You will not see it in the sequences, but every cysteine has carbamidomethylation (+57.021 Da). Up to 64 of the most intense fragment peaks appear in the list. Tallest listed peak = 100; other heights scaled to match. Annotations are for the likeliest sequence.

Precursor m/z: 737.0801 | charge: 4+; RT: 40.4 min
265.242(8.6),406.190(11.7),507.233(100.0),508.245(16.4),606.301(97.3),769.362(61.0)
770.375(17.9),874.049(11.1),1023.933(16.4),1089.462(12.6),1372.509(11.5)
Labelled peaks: 406.190 = y3; 507.233 = y4; 606.301 = y5; 769.362 = y6
Suggested sequence: LPVDKTTSCCFGGKDYSEMYVTCAR 0.60

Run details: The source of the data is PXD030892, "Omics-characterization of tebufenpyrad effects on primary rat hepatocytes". Organism: Rattus norvegicus. Experimental condition: treatment: vehicle (DMSO); dose: 0 µM (1% DMSO); time: 24 h. Digestion was done with trypsin. MS instrument: Q Exactive.